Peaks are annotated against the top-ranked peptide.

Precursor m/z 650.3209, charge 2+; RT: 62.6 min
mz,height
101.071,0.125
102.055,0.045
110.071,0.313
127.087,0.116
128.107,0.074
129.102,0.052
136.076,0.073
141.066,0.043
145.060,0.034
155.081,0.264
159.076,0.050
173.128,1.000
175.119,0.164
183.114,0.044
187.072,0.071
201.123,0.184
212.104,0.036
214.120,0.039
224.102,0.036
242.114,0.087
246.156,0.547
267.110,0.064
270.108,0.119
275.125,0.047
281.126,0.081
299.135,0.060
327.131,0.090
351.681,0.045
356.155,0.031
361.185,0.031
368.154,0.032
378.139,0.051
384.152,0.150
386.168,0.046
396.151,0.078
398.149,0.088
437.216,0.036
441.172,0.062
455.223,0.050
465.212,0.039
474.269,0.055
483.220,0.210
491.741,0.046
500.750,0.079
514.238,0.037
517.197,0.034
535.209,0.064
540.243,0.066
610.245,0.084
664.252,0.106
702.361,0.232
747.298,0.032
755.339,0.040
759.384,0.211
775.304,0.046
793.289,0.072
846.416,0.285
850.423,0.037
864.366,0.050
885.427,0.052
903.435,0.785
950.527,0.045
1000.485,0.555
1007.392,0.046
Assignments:
ion	m/z
y1 +R	175.119
y2 +A	246.156
y3 +D	361.185
y4 +L	474.269
y6 +PM	702.361
y6^2+	351.681
y7 +G	759.384
y8 +S	846.416
y9 +G	903.435
y10 +P	1000.485
y10^2+	500.750
b2 +AD	187.072
y9-H2O	885.427
y10-H2O^2+	491.741
a2	159.076
int(PG-CO)	127.087
int(GS)	145.060
int(PG)	155.081
int(PGS-H2O)	224.102
int(PGS)	242.114
int(PGSG)	299.135
Match: ADLPGSGPMLDAR
Confidence: confident
Modifications: none
Elemental formula: C54H90N16O19S
Calculated monoisotopic mass: 1298.6289 Da
Bond coverage: 10 of 12
Neutral mass: 1298.627 Da

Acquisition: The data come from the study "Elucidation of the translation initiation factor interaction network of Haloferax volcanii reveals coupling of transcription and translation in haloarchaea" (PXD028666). This one is from Haloferax volcanii. Sample details: material: cytoplasmic extract, nickel affinity eluate; extract: His6-tag co-affinity isolation, tryptic digest. The protease used was trypsin. MS instrument: LTQ Orbitrap Velos | fragmentation: HCD.